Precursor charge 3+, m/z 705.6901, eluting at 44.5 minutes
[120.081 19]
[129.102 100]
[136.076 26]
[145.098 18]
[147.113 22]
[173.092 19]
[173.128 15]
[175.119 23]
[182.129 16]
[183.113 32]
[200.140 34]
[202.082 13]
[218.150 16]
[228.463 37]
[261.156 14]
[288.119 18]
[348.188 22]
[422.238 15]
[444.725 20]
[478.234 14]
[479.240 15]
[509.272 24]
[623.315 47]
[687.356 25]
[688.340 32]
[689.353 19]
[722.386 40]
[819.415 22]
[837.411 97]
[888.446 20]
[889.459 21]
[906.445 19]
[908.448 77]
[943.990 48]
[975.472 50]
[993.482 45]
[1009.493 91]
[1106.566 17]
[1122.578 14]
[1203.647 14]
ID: KLTSSTSNSSLTADVNSGFAK
Confidence: secure
Calculated mass: 2114.0491 Da
Mass error: -0.3 ppm
Explained intensity: 74%
Cleavages seen: 13 of 20
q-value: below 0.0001
Precursor neutral mass: 2114.048 Da
Order not shown by the fragments: K1-N8
Ions assigned: 120.081 imm. F; 129.102 y1-H2O; 145.098 int(TA-CO); 147.113 y1; 173.092 int(TA); 183.113 y3^2; 200.140 y2-H2O; 202.082 int(SN); 218.150 y2; 288.119 int(TAD); 348.188 y3-NH3; 422.238 y4; 444.725 b9-H2O^2; 509.272 y5; 623.315 y6; 722.386 y7; 819.415 b8; 837.411 y8; 888.446 b9-H2O; 906.445 b9; 908.448 y9; 975.472 b10-H2O; 993.482 b10; 1009.493 y10; 1106.566 b11; 1122.578 y11

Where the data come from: Organism of origin: Homo sapiens. Experimental condition: strain: HEK-293T; material: nuclear extract; extract: mNeonGreen-Trap immunoprecipitation. Enzyme used for proteolysis: trypsin. Instrument and fragmentation method: Orbitrap Exploris 480, HCD.